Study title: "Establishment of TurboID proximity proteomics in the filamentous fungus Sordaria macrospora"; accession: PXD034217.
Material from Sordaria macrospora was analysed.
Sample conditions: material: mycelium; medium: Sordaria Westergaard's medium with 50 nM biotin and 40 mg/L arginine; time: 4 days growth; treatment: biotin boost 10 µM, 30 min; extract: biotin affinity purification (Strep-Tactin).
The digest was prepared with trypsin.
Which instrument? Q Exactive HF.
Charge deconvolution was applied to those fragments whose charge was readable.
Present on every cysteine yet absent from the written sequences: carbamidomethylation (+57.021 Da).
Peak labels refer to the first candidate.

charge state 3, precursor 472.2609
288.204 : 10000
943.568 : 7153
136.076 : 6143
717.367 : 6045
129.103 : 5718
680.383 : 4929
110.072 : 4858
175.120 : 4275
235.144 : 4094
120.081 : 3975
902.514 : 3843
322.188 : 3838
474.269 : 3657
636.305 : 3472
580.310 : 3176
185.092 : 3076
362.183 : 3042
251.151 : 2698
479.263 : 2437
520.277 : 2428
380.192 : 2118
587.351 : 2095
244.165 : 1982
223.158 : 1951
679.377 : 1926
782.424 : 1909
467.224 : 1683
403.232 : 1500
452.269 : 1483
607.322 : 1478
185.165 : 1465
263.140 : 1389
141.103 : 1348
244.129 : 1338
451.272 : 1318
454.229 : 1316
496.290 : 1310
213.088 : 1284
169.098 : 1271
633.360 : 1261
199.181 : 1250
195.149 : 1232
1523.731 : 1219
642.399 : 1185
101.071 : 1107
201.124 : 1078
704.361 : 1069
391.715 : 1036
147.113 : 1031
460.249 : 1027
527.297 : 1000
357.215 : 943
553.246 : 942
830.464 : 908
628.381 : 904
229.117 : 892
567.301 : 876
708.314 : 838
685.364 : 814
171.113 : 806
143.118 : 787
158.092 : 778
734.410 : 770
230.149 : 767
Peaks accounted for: 175.120 y1 +R, 288.204 y2 +L, 403.232 y3 +D, 474.269 y4 +A, 587.351 y5 +L, 902.514 y8 +PAF, 213.088 b2 +DP, 158.092 y1-17, 185.092 a2, 120.081 immonium F
Peptide: DPATKPAFLADLR
Probability correct: 0.99
Close rivals: none
Modified residues: none | Theoretical neutral mass: 1413.7616 Da | Precursor mass error: -0.5 ppm | Backbone bonds with an ion: 7 of 12 | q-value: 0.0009 | From protein: Fe2OG dioxygenase domain-containing protein (SMACR_05760, A0A8S8ZJZ9) | Protein positions: 16-28 | Organism: Sordaria macrospora | Observed mass: 1413.761 Da | Order not shown by the fragments: D1-P2, A3-K5, P6-F8